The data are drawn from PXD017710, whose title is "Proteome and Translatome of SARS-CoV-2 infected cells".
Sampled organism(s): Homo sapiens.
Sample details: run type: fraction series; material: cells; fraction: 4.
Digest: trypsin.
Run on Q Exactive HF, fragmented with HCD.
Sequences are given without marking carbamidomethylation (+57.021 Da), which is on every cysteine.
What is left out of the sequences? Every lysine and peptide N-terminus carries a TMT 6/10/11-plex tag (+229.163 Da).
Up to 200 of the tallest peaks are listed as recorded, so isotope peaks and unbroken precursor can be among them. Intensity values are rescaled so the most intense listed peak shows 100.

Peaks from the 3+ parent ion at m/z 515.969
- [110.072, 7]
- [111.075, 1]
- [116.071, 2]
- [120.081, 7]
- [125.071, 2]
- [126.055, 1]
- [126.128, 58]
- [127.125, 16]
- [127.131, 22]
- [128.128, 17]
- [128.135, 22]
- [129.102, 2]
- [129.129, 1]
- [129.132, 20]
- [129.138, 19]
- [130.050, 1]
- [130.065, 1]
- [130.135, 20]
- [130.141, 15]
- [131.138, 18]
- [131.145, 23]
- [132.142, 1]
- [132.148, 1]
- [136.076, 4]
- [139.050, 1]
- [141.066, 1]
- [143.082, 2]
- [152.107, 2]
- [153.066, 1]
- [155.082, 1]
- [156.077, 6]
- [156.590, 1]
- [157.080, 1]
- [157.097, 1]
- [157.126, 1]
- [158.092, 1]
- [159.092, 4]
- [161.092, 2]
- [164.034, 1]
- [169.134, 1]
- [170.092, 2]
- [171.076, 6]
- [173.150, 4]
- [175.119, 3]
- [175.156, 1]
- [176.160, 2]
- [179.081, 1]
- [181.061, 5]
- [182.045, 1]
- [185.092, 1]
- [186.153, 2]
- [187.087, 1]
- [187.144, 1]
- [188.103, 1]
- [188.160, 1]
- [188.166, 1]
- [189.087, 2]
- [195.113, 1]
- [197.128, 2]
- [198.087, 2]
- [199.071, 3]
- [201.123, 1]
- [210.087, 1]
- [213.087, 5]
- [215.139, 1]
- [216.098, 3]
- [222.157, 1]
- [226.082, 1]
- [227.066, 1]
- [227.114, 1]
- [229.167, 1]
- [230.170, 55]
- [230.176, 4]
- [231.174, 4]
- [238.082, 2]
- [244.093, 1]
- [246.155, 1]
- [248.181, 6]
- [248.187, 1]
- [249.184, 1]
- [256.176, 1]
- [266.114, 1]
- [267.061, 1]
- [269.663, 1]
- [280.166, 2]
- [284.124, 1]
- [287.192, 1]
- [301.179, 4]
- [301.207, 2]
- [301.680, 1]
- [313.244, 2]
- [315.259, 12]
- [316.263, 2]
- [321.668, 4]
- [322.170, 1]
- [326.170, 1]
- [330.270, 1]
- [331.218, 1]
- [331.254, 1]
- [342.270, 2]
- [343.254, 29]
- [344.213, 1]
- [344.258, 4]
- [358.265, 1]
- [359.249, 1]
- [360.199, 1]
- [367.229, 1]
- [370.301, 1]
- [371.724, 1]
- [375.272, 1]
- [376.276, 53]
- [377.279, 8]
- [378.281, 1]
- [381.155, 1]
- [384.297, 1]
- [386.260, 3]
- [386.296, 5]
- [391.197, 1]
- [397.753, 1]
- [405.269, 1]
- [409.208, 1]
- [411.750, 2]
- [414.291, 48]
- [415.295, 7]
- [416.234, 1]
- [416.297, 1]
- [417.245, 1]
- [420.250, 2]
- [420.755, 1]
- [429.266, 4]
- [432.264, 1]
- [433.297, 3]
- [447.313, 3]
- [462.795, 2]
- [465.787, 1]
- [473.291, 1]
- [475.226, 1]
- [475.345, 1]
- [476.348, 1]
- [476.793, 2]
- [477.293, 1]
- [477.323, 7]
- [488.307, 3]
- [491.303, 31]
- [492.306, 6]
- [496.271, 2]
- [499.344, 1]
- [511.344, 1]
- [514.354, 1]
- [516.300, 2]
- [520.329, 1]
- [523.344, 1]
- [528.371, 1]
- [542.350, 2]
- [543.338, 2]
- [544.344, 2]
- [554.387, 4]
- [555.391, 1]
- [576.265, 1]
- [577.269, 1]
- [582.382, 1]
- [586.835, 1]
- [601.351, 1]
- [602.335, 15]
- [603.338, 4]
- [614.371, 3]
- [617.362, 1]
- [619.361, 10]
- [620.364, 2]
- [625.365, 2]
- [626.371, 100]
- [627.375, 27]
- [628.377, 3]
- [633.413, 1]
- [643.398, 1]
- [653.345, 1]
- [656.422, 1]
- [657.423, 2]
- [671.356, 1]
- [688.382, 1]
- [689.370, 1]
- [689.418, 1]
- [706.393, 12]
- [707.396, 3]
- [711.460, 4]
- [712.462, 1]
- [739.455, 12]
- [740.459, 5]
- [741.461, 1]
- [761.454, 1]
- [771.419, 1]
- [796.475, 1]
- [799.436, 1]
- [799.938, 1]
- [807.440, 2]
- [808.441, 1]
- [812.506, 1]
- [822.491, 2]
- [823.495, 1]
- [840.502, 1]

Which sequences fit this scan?
IAPDLTSQDK - 99%

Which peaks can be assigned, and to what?
126.128 = reporter ion, 127.125 = reporter ion, 127.131 = reporter ion, 128.128 = reporter ion, 128.135 = reporter ion, 129.129 = reporter ion, 129.132 = reporter ion, 129.138 = reporter ion, 130.135 = reporter ion, 130.141 = reporter ion, 131.138 = reporter ion, 131.145 = reporter ion, 132.142 = reporter ion M+1, 132.148 = reporter ion M+1, 161.092 = internal-TS-CO, 171.076 = internal-TS-H2O, 185.092 = internal-PD-CO, 187.144 = internal-LT-CO, 188.103 = internal-SQ-CO, 189.087 = internal-TS, 197.128 = internal-LT-H2O, 198.087 = internal-SQ-H2O, 213.087 = internal-PD, 215.139 = internal-LT, 216.098 = internal-SQ, 230.170 = cleaved tag, 231.174 = cleaved tag M+1, 244.093 = internal-QD, 246.155 = y2++, 284.124 = internal-APD, 301.179 = y3-H2O++, 301.680 = y3-H2O++ M+1, 315.259 = a1, 316.263 = a1 M+1, 326.170 = internal-PDL, 343.254 = b1, 344.258 = b1 M+1, 358.265 = y1-H2O, 359.249 = y1-NH3, 376.276 = y1, 377.279 = y1 M+1, 378.281 = y1 M+2, 386.296 = a2, 414.291 = b2, 415.295 = b2 M+1, 416.297 = b2 M+2, 473.291 = y2-H2O, 491.303 = y2, 492.306 = y2 M+1, 511.344 = b3, 601.351 = y3-H2O, 619.361 = y3, 620.364 = y3 M+1, 626.371 = b4, 627.375 = b4 M+1, 628.377 = b4 M+2, 688.382 = y4-H2O, 689.370 = y4-NH3, 706.393 = y4, 707.396 = y4 M+1, 711.460 = a5, 712.462 = a5 M+1, 739.455 = b5, 740.459 = b5 M+1, 741.461 = b5 M+2, 807.440 = y5, 808.441 = y5 M+1, 812.506 = a6, 822.491 = b6-H2O, 823.495 = b6-H2O M+1, 840.502 = b6

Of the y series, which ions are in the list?
y1, y2, y3, y4 and y5.

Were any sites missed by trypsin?
Missed sites: 0.

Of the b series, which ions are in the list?
b1, b2, b3, b4, b5 and b6.

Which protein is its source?
Dihydroorotate dehydrogenase (quinone), mitochondrial (DHODH, Q02127), residues 255 to 264.